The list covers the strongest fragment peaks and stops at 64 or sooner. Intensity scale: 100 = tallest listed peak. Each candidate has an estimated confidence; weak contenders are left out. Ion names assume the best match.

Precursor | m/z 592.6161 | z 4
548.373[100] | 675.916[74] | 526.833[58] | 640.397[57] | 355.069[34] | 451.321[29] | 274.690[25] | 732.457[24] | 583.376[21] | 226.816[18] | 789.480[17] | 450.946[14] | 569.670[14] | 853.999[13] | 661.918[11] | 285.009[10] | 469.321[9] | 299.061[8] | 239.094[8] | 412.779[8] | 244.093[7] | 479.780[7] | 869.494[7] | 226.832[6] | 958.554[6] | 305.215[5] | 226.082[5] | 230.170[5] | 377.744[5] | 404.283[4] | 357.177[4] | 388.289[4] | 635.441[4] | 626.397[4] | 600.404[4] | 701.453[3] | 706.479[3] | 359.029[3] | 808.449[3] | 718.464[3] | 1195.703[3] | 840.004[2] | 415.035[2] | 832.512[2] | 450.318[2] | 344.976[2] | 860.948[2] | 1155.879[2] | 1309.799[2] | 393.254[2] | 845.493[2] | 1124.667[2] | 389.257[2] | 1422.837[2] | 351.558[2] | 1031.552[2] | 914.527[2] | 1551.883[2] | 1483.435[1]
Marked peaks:
451.321,y1
548.373,y2
274.690,y2++
412.779,b2++
469.321,b3++
526.833,b4++
583.376,b5++
640.397,b6++
675.916,b7++
732.457,b8++
789.480,b9++
853.999,b10++
845.493,b10-NH3++
226.082,internal-NE-H2O
244.093,internal-NE
357.177,internal-LNE
305.215,tag ion
Candidates, best first:
#1 [TMTpro]-SK[TMTpro]LDLNALNELPK[TMTpro]	99%
PTMs: a TMTpro tag on the N-terminus, a TMTpro tag on K2 and a TMTpro tag on K13
Theoretical neutral mass: 2366.4355 Da
Bonds covered: 11 of 12
Apparently also in the isolation window: [TMTpro]-VPVTAEGLAAIK[TMTpro] [z=3] - b3 600.404, y3 635.441, b4 701.453, y4 706.479, b7 958.554

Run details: The sample was digested using trypsin. MS instrument: Orbitrap Fusion Lumos.